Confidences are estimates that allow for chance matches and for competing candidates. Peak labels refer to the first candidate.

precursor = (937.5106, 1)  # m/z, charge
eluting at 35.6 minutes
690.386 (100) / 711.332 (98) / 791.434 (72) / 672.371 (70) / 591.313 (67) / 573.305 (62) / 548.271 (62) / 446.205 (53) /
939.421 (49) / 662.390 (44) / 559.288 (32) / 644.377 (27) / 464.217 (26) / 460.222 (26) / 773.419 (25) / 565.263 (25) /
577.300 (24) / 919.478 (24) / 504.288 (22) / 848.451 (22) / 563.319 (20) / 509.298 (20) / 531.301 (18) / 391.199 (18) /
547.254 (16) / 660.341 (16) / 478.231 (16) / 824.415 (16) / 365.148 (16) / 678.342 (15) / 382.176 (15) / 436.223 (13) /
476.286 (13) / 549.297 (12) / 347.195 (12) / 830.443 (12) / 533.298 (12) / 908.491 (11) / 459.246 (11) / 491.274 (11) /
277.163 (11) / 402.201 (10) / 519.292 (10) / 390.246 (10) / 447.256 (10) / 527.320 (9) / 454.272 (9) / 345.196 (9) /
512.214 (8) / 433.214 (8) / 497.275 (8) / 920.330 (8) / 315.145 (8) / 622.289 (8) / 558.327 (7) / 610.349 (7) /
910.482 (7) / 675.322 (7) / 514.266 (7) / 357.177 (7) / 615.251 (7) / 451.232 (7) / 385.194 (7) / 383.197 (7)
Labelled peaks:
y(4)	347.195
y(7) +GGS	548.271
y(8) +Y	711.332
y(9) +I	824.415
b(3) +IIY	390.246
b(4) +G	447.256
b(5) +G	504.288
b(6) +S	591.313
b(7) +V	690.386
b(8) +T	791.434
b(9) +G	848.451
b(6)-H2O	573.305
b(7)-H2O	672.371
b(8)-H2O	773.419
b(9)-H2O	830.443
a(5)	476.286
a(6)	563.319
a(7)	662.390
prec-H2O	919.478
internal YGGS	365.148
internal IYGG	391.199
Likeliest peptide: IIYGGSVTGA - 99%
Modified residues: none | Formula: C42H68N10O14 | Explained intensity: 56% | Protein match: Triosephosphate isomerase (TPI1, P60174)

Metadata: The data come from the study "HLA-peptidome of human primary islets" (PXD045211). Organism: Homo sapiens. Recorded for this sample: material: pancreatic islets; clinical group: non-diabetic donor; treatment: none (untreated); extract: HLA class I-bound peptides (W6/32 immunoprecipitation). Digestion: none; peptides measured without protease treatment. Instrument = timsTOF SCP.